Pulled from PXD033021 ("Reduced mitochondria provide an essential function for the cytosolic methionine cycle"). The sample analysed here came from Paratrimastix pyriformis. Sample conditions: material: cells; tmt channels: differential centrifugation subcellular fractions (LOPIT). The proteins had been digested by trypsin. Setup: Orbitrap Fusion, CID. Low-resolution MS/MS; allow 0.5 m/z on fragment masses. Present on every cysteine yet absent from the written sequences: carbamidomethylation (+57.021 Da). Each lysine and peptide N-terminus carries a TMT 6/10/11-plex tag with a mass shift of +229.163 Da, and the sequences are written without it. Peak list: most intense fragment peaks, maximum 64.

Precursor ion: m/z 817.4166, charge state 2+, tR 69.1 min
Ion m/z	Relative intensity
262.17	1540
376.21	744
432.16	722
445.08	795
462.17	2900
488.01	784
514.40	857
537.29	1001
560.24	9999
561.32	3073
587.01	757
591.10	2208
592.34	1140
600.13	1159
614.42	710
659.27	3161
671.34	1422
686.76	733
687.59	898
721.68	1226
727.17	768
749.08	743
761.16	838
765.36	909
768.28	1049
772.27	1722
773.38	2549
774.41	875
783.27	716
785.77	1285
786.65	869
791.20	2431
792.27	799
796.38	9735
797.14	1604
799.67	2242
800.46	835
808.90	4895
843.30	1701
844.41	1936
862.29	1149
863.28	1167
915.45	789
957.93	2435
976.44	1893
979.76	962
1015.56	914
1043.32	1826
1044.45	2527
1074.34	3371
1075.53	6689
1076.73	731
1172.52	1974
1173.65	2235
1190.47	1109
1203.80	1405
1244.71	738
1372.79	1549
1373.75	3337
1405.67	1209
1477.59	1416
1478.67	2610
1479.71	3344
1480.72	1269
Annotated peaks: 560.24 (b3), 1074.34 (y10), 659.27 (b4), 561.32 (b3 M+1), 462.17 (y4), 791.20 (y7), 591.10 (y5), 1172.52 (b9), 1043.32 (b8), 772.27 (b5), 843.30 (b6), 262.17 (y2), 862.29 (y8), 792.27 (y7 M+1), 488.01 (y9 2+), 432.16 (y8 2+)
Ranking: {"SQDVLAAEEAESR": "99%"}
PTMs: only the fixed ones
Mass error: +1.8 ppm
Matched intensity: 33%
Backbone bonds with an ion: 7 of 12
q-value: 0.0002
Taxon: Paratrimastix pyriformis
Order taken from the database: S1-D3, A7-E8, A10-E11, S12-R13